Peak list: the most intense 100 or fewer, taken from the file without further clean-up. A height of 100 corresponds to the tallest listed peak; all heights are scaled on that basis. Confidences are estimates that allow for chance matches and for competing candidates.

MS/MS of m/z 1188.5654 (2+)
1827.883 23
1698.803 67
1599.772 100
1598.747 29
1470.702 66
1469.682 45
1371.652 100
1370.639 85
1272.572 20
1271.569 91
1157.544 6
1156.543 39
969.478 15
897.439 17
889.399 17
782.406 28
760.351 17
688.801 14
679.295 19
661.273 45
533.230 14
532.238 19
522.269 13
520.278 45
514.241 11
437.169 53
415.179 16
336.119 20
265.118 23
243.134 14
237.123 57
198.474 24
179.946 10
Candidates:
  TYGDLEVEVVDSTADYVEMLK [99%]
PTMs: none
Formula: C104H162N22O39S
Theoretical neutral mass: 2375.1090 Da
Explained intensity: 69%
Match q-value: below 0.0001
Protein's organism: Sordaria macrospora
Measured neutral mass: 2375.116 Da
Order not shown by the fragments: T1-Y2, G3-D4, L5-E6, S12-A14, Y16-V17, E18-K21
What each peak is:
| m/z | ion |
|---|---|
| 237.123 | a2 |
| 243.134 | internal LE |
| 265.118 | b2 |
| 336.119 | internal YGD |
| 415.179 | internal GDLE |
| 437.169 | b4 |
| 520.278 | y4 |
| 532.238 | b5-H2O |
| 661.273 | b6-H2O |
| 679.295 | b6 |
| 760.351 | b7-H2O |
| 782.406 | y6 |
| 889.399 | b8-H2O |
| 897.439 | y7 |
| 1156.543 | y10 |
| 1157.544 | y10 M+1 |
| 1271.569 | y11 |
| 1272.572 | y11 M+1 |
| 1370.639 | y12 |
| 1371.652 | y12 M+1 |
| 1469.682 | y13 |
| 1598.747 | y14 |

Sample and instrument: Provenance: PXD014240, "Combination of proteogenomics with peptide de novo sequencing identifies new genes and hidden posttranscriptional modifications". The origin of the sample is Sordaria macrospora. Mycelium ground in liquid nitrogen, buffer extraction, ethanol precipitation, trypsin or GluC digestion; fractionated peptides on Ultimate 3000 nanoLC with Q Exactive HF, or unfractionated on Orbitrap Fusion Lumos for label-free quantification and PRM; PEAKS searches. The sample: strain: R19027 (wild type); genotype: wild type; genome: PRJNA391581; material: mycelium; time: 7 days; medium: BMM liquid medium; method: trypsin digestion, pH 8. The sample was digested using trypsin.